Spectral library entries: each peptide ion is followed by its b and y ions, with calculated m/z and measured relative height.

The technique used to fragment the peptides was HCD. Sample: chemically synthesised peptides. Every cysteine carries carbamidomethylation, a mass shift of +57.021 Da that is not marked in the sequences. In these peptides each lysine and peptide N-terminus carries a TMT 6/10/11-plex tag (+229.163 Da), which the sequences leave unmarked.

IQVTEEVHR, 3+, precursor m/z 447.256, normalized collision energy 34
156.593   5 (y2++)
175.119   29 (y1+)
206.127   3 (y3++)
312.178   22 (y2+)
335.169   1 (y5++)
343.254   32 (b1+)
385.693   2 (y6++)
411.246   26 (y3+)
471.313   100 (b2+)
540.289   36 (y4+)
570.381   34 (b3+)
669.331   41 (y5+)
671.429   8 (b4+)
770.379   31 (y6+)
800.472   6 (b5+)
869.448   2 (y7+)
929.514   5 (b6+)

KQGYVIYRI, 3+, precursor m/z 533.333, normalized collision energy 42
132.102   3 (y1+)
288.203   3 (y2+)
294.218   13 (b1++)
358.247   10 (b2++)
386.758   27 (b3++)
451.266   15 (y3+)
468.289   83 (b4++)
517.824   100 (b5++)
564.350   10 (y4+)
574.366   52 (b6++)
587.428   4 (b1+)
655.897   17 (b7++)
663.419   8 (y5+)
826.482   4 (y6+)
883.504   9 (y7+)
935.571   4 (b4+)
1011.562   8 (y8+)
1034.640   3 (b5+)

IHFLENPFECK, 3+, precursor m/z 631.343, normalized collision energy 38
240.660   16 (b2++)
268.657   4 (y2++)
314.194   57 (b3++)
343.254   23 (b1+)
370.736   23 (b4++)
376.276   35 (y1+)
406.712   3 (y4++)
435.258   37 (b5++)
455.239   25 (y5++)
480.313   100 (b2+)
492.279   52 (b6++)
512.260   1 (y6++)
536.306   69 (y2+)
540.806   12 (b7++)
627.382   42 (b3+)
665.349   68 (y3+)
740.466   14 (b4+)
812.417   24 (y4+)
869.508   13 (b5+)
909.470   22 (y5+)
983.551   17 (b6+)
1023.513   3 (y6+)
1152.556   1 (y7+)

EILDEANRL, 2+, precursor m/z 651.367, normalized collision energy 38
132.102   3 (y1+)
288.203   7 (y2+)
359.213   53 (b1+)
472.297   33 (b2+)
473.283   32 (y4+)
585.381   33 (b3+)
585.819   29 (b8++)
602.326   74 (y5+)
700.408   100 (b4+)
717.353   16 (y6+)
829.450   48 (b5+)
830.437   33 (y7+)
900.488   25 (b6+)
943.521   26 (y8+)
1014.531   11 (b7+)

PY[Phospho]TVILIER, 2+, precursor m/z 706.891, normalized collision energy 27
175.119   100 (y1+)
304.162   33 (y2+)
417.246   27 (y3+)
530.330   42 (y4+)
643.414   7 (y5+)
770.369   18 (b4+)
883.453   55 (b5+)
996.537   43 (b6+)
1109.621   21 (b7+)
1238.663   49 (b8+)

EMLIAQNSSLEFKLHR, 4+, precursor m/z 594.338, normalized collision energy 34
175.119   17 (y1+)
312.178   4 (y2+)
359.213   9 (b1+)
391.764   3 (y4++)
425.262   3 (y3+)
465.298   12 (y5++)
487.279   3 (y10+++)
490.253   25 (b2+)
529.819   10 (y6++)
553.644   1 (y12+++)
586.361   16 (y7++)
591.339   1 (y13+++)
603.337   100 (b3+)
629.877   34 (y8++)
673.393   44 (y9++)
716.421   52 (b4+)
730.415   68 (y10++)
787.459   22 (b5+)
794.444   21 (y11++)
829.962   18 (y12++)
886.504   3 (y13++)
915.517   4 (b6+)

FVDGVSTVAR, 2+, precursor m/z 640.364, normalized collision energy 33
175.119   44 (y1+)
246.156   5 (y2+)
345.224   2 (y3+)
377.239   27 (b1+)
446.272   2 (y4+)
476.307   13 (b2+)
533.304   5 (y5+)
591.334   70 (b3+)
648.355   20 (b4+)
689.394   100 (y7+)
747.424   17 (b5+)
804.421   20 (y8+)
834.456   11 (b6+)
903.489   32 (y9+)
935.504   18 (b7+)
1034.572   11 (b8+)
1105.609   17 (b9+)

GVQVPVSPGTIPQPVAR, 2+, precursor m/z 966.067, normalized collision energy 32
175.119   9 (y1+)
246.156   2 (y2+)
287.192   11 (b1+)
386.260   28 (b2+)
442.277   8 (y4+)
514.319   100 (b3+)
613.387   99 (b4+)
659.878   2 (y13++)
667.389   22 (y6+)
710.440   3 (b5+)
780.473   4 (y7+)
809.508   12 (b6+)
881.520   1 (y8+)
896.540   16 (b7+)
938.542   2 (y9+)
1035.595   22 (y10+)
1122.627   12 (y11+)
1151.662   5 (b10+)
1221.695   4 (y12+)
1264.746   8 (b11+)
1318.748   88 (y13+)
1417.816   9 (y14+)
1489.858   2 (b13+)
1545.875   7 (y15+)
1644.943   1 (y16+)
1757.016   1 (b16+)

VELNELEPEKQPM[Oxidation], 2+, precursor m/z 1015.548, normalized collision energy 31
166.053   3 (y1+)
263.106   21 (y2+)
329.239   21 (b1+)
391.165   1 (y3+)
458.281   24 (b2+)
571.365   15 (b3+)
685.408   11 (b4+)
748.422   6 (y4+)
814.451   22 (b5+)
820.469   31 (b10++)
877.465   1 (y5+)
884.498   100 (b11++)
927.535   18 (b6+)
933.025   3 (b12++)
974.518   33 (y6+)
1056.578   40 (b7+)
1103.560   4 (y7+)
1153.630   2 (b8+)
1216.645   3 (y8+)
1282.673   5 (b9+)
1345.687   1 (y9+)

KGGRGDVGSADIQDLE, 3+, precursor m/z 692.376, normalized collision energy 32
148.060   11 (y1+)
261.145   10 (y2+)
429.290   1 (b4++)
504.230   1 (y4+)
515.314   17 (b6++)
564.848   1 (b7++)
587.428   1 (b1+)
593.359   2 (b8++)
636.875   3 (b9++)
672.393   7 (b10++)
729.907   100 (b11++)
786.449   19 (b12++)
850.478   12 (b13++)
907.992   43 (b14++)